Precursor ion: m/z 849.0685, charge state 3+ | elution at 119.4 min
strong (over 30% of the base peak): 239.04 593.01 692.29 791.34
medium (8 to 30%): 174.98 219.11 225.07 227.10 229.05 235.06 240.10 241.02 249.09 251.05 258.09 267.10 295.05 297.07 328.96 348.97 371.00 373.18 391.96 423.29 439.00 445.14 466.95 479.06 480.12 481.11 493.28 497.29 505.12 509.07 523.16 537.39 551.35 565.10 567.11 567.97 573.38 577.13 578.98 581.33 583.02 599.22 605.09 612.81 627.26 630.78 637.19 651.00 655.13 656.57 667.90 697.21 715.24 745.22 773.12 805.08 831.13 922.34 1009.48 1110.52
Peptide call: QEIIDSMGENNGFTSMVVLCTTR (high)
Chemical formula: C105H173N29O38S3
Calculated mass: 2544.1658 Da
Precursor error: +7.0 ppm
Backbone bonds with an ion: 10 of 22
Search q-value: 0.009
From protein: Putative major head protein (ORF122, F1D1E5)
What each peak is: y1 174.98, b2 or y2-H2O 258.09, y5++ 297.07, y4 480.12, b5 599.22, y6 692.29, y13++ 715.24, y7 791.34, y8 922.34, y9 1009.48, y10 1110.52

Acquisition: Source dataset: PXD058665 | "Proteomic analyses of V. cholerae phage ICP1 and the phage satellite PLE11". Species in the dataset: Vibrio cholerae O1 biovar El Tor str. N16961 and Vibrio phage ICP1_2006_E. The study asks whether the phage satellite PLE11 builds hybrid tails from its own and ICP1 phage tail proteins. Purified virions from ICP1 infection of PLE-negative Vibrio cholerae (ICP1 virions) and of PLE11-positive V. cholerae (PLE11 virions) were analysed by gel-based proteomics to find their structural protein composition. Experimental condition: strain: ICP1_2006_Dha_E deltaCRISPR deltacas2-3; material: purified ICP1 virions; genotype: PLE-negative host; treatment: infection with ICP1_2006_Dha_E deltaCRISPR deltacas2-3 at MOI 2.5. Cleaved with trypsin. MS instrument: Orbitrap Fusion Lumos | fragmentation: HCD. Fragment m/z values are accurate only to about 0.5.